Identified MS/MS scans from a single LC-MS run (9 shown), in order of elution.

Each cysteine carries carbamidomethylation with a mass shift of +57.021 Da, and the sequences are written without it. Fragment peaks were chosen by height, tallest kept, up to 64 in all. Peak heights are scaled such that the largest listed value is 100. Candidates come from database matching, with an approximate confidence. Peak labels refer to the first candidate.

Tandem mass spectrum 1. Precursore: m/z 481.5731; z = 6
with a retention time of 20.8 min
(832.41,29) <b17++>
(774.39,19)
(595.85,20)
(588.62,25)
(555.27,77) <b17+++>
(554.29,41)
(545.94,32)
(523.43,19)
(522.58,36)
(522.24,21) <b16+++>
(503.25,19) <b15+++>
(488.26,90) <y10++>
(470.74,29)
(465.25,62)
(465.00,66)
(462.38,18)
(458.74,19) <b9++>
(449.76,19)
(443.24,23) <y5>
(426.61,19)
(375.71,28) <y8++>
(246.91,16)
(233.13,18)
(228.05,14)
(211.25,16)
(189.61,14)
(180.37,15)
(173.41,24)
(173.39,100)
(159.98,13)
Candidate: IAHLTHDGAADNPGHGVVM(ox)PQGIHGGPGR (confidence 0.90)

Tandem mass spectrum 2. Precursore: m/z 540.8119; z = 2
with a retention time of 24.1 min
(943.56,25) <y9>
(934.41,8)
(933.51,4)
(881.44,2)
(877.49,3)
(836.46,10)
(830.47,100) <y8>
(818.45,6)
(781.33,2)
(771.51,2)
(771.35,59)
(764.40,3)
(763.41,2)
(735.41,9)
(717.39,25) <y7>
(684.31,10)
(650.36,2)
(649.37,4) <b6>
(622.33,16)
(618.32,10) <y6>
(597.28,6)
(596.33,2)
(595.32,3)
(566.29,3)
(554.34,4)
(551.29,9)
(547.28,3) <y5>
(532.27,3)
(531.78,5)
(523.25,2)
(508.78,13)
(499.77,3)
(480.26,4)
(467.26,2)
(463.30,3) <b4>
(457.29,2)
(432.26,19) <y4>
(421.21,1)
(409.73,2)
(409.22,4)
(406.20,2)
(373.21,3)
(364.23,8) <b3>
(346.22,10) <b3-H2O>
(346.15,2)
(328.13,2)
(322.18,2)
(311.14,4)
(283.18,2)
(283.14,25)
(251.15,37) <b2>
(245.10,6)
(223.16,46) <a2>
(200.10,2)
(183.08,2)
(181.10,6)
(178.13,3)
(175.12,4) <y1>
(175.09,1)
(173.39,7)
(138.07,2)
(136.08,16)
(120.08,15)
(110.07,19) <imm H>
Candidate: HIIVADLGSR (confidence 0.99)
Likely interfering peptide: M(ox)PTLAAAAYR (2+, m/z 540.78): b2 = 245.10, b3 = 346.15, y3 = 409.22, y4 = 480.26, y5 = 551.29, y6 = 622.33, y7 = 735.41, y8 = 836.46, y9 = 933.51

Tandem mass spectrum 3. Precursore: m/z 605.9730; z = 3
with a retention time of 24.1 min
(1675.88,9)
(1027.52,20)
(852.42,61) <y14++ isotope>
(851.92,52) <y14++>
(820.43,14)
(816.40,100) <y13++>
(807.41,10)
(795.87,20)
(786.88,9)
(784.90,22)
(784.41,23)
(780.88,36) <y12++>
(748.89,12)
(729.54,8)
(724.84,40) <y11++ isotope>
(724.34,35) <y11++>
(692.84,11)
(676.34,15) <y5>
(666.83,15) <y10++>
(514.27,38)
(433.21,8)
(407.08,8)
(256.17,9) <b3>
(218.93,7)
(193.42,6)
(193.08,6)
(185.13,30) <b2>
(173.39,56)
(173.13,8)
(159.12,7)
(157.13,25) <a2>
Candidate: LAAIDLQYHDM(ox)RPEK (confidence 0.90)

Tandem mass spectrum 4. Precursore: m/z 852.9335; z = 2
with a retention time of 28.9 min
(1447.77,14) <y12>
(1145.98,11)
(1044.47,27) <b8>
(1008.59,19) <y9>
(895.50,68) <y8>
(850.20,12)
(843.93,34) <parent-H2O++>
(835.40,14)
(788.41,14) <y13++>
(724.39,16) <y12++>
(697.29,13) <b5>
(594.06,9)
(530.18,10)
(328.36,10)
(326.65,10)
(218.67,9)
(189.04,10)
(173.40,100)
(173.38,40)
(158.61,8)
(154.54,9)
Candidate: EQYFEIPHQTAITK (confidence 0.90)

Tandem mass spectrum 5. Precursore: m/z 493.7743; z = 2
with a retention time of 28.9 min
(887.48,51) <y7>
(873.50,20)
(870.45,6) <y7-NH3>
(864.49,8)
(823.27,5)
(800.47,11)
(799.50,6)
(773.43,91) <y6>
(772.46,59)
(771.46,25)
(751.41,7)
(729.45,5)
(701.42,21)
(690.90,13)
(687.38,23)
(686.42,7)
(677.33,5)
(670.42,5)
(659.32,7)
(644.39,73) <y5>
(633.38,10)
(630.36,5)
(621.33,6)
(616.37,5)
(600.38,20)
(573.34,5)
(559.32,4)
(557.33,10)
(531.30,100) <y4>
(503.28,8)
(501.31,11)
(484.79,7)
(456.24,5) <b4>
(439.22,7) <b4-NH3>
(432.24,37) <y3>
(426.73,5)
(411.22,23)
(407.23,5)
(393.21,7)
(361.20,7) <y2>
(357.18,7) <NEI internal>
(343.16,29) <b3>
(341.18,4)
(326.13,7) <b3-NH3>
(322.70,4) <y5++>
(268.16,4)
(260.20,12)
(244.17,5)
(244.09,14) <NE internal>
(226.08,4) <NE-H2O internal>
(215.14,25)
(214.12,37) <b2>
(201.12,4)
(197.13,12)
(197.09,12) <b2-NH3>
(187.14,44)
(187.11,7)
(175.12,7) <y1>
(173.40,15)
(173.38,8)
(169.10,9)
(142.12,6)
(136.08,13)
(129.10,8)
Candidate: VNEIVAWR (confidence 0.99)

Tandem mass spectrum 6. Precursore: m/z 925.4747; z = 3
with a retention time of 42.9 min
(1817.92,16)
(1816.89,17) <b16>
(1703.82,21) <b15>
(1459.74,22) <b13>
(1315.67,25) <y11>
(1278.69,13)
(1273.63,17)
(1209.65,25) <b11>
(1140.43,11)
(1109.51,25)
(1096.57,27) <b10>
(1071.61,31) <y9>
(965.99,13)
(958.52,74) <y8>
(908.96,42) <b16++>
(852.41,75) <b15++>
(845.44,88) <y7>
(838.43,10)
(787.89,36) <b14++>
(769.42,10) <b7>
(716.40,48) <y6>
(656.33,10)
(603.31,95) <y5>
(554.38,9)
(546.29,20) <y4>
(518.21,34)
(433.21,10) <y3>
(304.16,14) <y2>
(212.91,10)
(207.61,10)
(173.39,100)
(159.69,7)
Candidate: IDGLVDRPTELSYDELIELGLEER (confidence 0.99)

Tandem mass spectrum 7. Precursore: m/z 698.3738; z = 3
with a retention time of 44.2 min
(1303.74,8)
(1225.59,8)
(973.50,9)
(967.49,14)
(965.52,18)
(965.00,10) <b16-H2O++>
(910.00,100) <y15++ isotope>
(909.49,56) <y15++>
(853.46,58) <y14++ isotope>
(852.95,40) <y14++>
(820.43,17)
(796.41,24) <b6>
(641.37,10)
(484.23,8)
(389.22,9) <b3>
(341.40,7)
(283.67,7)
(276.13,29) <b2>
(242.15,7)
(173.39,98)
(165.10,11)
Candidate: FQILMYRPLYFFGVGNK (confidence 0.90)

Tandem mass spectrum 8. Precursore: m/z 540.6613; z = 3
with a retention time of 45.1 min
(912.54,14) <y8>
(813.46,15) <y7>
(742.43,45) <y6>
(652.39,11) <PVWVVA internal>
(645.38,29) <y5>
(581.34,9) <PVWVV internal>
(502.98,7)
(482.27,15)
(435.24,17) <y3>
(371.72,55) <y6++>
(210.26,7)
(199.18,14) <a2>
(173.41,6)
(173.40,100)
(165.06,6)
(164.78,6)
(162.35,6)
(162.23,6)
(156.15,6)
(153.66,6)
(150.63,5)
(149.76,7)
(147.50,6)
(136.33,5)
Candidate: LLPVWVVAPPIPYR (confidence 0.90)

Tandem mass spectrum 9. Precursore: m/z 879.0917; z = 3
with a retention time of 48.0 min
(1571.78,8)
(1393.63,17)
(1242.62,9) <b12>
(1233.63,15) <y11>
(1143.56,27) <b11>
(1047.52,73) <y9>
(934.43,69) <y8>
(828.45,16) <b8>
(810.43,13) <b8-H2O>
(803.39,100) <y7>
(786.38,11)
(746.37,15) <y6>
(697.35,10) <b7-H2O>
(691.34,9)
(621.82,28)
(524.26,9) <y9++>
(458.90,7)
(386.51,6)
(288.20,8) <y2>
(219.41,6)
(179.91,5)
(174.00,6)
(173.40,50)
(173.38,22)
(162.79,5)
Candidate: VTVEQASIADEVCSVLMGDDVELR (confidence 0.90)

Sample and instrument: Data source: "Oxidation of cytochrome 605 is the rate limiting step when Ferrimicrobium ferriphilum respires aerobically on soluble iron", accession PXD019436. The sample was obtained from Ferrimicrobium acidiphilum DSM 19497. The study asks which respiratory proteins let the acidophilic actinobacterium Ferrimicrobium acidiphilum oxidise extracellular ferrous iron, combining in situ absorbance kinetics on intact cells with genomic and proteomic analysis. For the proteome, a single cell pellet was digested and fractionated offline into 12 fractions, each analysed by LC-MS/MS. Experimental condition: run type: fraction series; strain: DSM 19497; material: cells; fraction: basic reverse phase fraction 09. Digestion was done with trypsin. Data were collected with HCD fragmentation on Orbitrap Fusion.